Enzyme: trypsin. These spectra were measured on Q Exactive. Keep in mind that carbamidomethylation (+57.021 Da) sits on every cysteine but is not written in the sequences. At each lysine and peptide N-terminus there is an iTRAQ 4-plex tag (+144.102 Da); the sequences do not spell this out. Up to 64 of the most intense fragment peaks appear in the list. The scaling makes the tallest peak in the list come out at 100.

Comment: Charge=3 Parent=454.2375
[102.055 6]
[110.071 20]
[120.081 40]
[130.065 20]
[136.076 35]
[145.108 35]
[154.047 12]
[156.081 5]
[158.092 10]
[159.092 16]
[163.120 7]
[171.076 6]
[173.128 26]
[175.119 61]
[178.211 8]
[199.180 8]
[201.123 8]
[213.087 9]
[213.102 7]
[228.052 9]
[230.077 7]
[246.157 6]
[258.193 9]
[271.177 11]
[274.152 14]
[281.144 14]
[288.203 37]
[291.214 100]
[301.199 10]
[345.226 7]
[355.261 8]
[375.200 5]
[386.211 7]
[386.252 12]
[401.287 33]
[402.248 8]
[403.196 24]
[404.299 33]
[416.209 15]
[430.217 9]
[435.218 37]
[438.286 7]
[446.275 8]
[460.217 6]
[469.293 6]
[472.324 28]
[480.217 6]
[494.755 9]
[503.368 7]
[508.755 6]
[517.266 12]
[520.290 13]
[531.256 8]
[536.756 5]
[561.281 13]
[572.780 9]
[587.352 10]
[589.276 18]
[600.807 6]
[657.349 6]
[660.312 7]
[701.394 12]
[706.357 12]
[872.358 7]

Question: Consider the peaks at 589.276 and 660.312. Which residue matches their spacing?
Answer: The residue mass of alanine (A) is 71.037, which matches the gap of 71.036.

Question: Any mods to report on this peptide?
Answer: No modifications to list.

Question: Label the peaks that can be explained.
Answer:
175.119,y1
288.203,y2
401.287,y3
472.324,y4
587.352,y5
701.394,y6
274.152,b1
403.196,b2
589.276,b3
660.312,b4
158.092,y1-17
271.177,y2-17
872.358,b6-17
246.157,a1
375.200,a2
561.281,a3
102.055,imm. E
159.092,imm. W
145.108,tag ion

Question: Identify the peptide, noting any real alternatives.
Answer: EEWANDALLR
Match confidence: 99%
Other possibilities: n/a

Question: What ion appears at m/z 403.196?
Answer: For m/z 403.196, the assignment is b2: the first 2 residues (EE), charge 1+.

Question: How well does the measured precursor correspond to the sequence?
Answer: Calculation gives m/z 454.2374, hence an error of +0.2 ppm.

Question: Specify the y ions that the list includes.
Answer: y1, y2, y3, y4, y5 and y6.